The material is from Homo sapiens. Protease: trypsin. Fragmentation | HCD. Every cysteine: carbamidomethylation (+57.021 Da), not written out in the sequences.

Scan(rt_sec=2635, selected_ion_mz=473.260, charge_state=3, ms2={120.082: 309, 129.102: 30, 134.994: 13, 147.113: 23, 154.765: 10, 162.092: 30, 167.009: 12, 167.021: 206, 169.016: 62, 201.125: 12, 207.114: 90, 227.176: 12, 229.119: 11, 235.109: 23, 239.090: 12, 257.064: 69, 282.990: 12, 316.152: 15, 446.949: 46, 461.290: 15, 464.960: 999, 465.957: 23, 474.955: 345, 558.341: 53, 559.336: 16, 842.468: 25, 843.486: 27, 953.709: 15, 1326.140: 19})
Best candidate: FSDIIFHPWKK [99%]
Modified residues: none; Chemical formula: C71H100N16O15; Share of listed intensity explained: 23%; Source protein: Protein Aster-B (GRAMD1B, Q3KR37); Position in protein: 408-418
Fragment assignments:
imm F	120.08
y1-H2O	129.10
y1	147.11
a2	207.11
b2	235.11
internal SDI	316.15
y3	461.29
y4	558.34
y6	842.47